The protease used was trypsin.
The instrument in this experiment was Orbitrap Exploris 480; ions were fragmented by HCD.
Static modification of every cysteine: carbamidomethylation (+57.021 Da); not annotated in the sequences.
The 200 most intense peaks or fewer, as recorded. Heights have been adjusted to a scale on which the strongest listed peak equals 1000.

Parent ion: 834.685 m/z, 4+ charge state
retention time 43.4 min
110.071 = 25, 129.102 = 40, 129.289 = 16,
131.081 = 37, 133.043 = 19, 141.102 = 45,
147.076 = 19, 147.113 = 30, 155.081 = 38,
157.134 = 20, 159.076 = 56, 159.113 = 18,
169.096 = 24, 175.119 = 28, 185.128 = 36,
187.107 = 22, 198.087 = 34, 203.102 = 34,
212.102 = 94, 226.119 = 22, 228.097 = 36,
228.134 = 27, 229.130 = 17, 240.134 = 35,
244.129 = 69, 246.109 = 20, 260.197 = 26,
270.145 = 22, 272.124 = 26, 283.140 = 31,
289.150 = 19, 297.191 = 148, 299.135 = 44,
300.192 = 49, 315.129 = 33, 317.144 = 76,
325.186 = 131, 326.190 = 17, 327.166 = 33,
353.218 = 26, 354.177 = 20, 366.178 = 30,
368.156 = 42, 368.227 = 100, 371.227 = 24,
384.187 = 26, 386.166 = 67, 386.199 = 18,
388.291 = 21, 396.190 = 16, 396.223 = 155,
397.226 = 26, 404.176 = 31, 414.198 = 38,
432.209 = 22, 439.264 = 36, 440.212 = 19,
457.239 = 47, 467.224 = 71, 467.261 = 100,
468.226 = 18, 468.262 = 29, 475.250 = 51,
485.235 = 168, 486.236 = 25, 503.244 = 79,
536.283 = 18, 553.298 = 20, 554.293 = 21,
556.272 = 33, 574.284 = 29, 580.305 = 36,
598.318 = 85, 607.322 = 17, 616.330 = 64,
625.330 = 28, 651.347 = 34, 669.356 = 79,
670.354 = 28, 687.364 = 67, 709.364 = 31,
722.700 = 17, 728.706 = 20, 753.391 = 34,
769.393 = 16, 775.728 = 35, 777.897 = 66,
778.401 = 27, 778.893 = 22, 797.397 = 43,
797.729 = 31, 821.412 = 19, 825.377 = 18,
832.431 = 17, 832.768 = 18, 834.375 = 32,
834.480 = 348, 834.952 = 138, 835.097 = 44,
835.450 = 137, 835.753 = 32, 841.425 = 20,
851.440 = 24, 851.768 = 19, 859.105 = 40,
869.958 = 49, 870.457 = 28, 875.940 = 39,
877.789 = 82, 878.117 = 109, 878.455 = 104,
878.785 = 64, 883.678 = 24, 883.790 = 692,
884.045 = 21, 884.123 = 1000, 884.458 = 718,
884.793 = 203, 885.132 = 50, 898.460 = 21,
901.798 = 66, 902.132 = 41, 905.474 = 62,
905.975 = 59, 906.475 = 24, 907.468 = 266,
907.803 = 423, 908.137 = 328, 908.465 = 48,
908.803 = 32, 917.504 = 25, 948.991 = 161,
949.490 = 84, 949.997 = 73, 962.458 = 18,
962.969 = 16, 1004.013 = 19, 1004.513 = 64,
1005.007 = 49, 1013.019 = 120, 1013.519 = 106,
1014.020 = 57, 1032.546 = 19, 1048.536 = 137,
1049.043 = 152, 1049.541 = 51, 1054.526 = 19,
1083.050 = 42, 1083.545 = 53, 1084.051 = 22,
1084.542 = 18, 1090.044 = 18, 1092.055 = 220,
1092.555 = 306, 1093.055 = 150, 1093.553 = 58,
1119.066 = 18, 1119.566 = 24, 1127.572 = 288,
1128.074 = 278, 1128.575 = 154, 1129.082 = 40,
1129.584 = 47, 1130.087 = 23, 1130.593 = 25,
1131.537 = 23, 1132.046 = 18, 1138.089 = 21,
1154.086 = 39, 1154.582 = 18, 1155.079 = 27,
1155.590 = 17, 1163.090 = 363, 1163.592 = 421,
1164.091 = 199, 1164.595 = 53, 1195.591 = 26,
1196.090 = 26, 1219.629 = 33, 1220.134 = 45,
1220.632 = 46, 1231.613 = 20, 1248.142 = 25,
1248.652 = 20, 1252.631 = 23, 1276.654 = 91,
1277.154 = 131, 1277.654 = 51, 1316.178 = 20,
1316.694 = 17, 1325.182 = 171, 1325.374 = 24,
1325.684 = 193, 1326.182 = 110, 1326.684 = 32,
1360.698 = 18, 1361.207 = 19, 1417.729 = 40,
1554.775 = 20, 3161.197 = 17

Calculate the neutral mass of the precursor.
3334.711 Da, calculated as (m/z − 1.00728) × 4.

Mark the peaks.
147.113 = y1 +K, 260.197 = y2 +I, 388.291 = y3 +K, 917.504 = y7, 1417.729 = y12, 709.364 = y12^2, 1554.775 = y13 +H, 777.897 = y13^2, 869.958 = y15^2 +AI, 580.305 = y15^3, 905.474 = y16^2 +A, 948.991 = y17^2 +S, 1013.019 = y18^2 +Q, 1048.536 = y19^2 +A, 1092.055 = y20^2 +S, 1127.572 = y21^2 +A, 1163.090 = y22^2 +A, 775.728 = y22^3, 1219.629 = y23^2 +I, 1248.142 = y24^2 +G, 832.431 = y24^3, 1276.654 = y25^2 +G, 851.440 = y25^3, 1325.182 = y26^2 +P, 883.790 = y26^3, 1360.698 = y27^2 +A, 907.468 = y27^3, 159.076 = b2 +AS, 317.144 = b4 +GT, 404.176 = b5 +S, 503.244 = b6 +V, 616.330 = b7 +I, 687.364 = b8 +A, 898.460 = b11 +PGG, 859.105 = b28^3, 129.102 = y1-H2O, 1004.013 = y18-H2O^2, 1004.513 = y18-NH3^2, 1083.050 = y20-H2O^2, 1119.066 = y21-NH3^2, 1154.086 = y22-H2O^2, 1316.178 = y26-H2O^2, 198.087 = b3-H2O, 299.135 = b4-H2O, 386.166 = b5-H2O, 485.235 = b6-H2O, 598.318 = b7-H2O, 669.356 = b8-H2O, 131.081 = a2, 289.150 = a4, 475.250 = a6, 141.102 = internal AP-CO, 155.081 = internal PG, 157.134 = internal IA-CO, 159.113 = internal SV-CO, 169.096 = internal AP, 185.128 = internal IA, 187.107 = internal SV, 212.102 = internal PGG, 226.119 = internal APG, 228.097 = internal SGT-H2O, 228.134 = internal GGI, 246.109 = internal SGT, 283.140 = internal APGG, 300.192 = internal SVI, 325.186 = internal PGGI, 353.218 = internal EKI-H2O, 371.227 = internal EKI, 386.199 = internal NATV, 396.223 = internal PGGIA, 467.261 = internal PGGIAA, 110.071 = imm(H), 326.190 = internal PGGI+i, 397.226 = internal PGGIA+i, 468.262 = internal PGGIAA+i, 486.236 = b6-H2O+i, 670.354 = b8-H2O+i, 778.401 = y13^2+i, 832.768 = y24^3+i, 851.768 = y25^3+i, 870.457 = y15^2+i, 884.123 = y26^3+i, 884.458 = y26^3+2i, 884.793 = y26^3+3i, 905.975 = y16^2+i, 906.475 = y16^2+2i, 907.803 = y27^3+i, 908.137 = y27^3+2i, 908.465 = y27^3+3i, 949.490 = y17^2+i, 949.997 = y17^2+2i, 1005.007 = y18-NH3^2+i, 1013.519 = y18^2+i, 1014.020 = y18^2+2i, 1049.043 = y19^2+i, 1049.541 = y19^2+2i, 1083.545 = y20-H2O^2+i, 1084.051 = y20-H2O^2+2i, 1092.555 = y20^2+i, 1093.055 = y20^2+2i, 1093.553 = y20^2+3i, 1119.566 = y21-NH3^2+i, 1128.074 = y21^2+i, 1128.575 = y21^2+2i, 1129.082 = y21^2+3i, 1154.582 = y22-H2O^2+i, 1155.079 = y22-H2O^2+2i, 1155.590 = y22-H2O^2+3i, 1163.592 = y22^2+i, 1164.091 = y22^2+2i, 1164.595 = y22^2+3i, 1220.134 = y23^2+i, 1220.632 = y23^2+2i, 1248.652 = y24^2+i, 1277.154 = y25^2+i, 1277.654 = y25^2+2i, 1325.684 = y26^2+i, 1326.182 = y26^2+2i, 1326.684 = y26^2+3i, 1361.207 = y27^2+i

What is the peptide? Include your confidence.
ASGTSVIAPGGIAASAQSAAIHNATVDRDEEKIK
Reliability: very high

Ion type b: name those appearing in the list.
b2, b4, b5, b6, b7, b8, b11 and b28.

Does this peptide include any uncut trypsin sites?
No cut occurred after R28 and K32, so the count is 2.